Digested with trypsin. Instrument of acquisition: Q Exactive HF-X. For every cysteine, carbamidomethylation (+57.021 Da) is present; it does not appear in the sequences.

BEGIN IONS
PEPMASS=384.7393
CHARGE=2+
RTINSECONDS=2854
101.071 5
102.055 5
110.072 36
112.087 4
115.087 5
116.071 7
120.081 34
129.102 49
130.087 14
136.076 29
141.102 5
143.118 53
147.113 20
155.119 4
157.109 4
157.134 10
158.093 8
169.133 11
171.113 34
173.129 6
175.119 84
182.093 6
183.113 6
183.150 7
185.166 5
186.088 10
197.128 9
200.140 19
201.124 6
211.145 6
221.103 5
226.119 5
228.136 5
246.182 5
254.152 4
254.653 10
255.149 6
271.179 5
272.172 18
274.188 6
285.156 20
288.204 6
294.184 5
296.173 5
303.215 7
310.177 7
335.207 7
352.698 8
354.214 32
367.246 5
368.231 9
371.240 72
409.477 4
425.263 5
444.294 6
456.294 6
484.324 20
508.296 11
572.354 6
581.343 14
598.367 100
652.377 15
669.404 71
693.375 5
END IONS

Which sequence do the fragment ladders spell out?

Converting the precursor at m/z 384.7393 (2+) to neutral mass gives 767.464 Da.

The y series is read from the C-terminus and starts from water plus a proton (19.018):
y1 175.119: +156.101 = R
y2 274.188: +99.069 = V
y3 371.240: +97.052 = P
y4 484.324: +113.084 = L/I
y5 598.367: +114.043 = N
y6 669.404: +71.037 = A
MH+ - last y ion: 99.07 = V

b series | from N-terminus | start H+ (1.007):
b2 171.113: +170.106 = a gap (could be A + V, or G + L/I, in either order)
b3 285.156: +114.043 = N

Matched peptide: VANLPVR. Calculated mass: 767.465 Da. The masses do not tell L from I, so that choice is not read from the ladders.

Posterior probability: 99%
Peak labels:
mz,ion
175.12,y1
274.19,y2
371.24,y3
484.32,y4
598.37,y5
669.40,y6
335.21,y6^2+
171.11,b2
285.16,b3
157.11,y1-H2O
158.09,y1-NH3
354.21,y3-NH3
581.34,y5-NH3
652.38,y6-NH3
143.12,a2
169.13,int. PV-CO
183.15,int. LP-CO
186.09,int. AN
197.13,int. PV
200.14,int. NL-CO
211.15,int. LP
228.14,int. NL
112.09,imm. R-NH3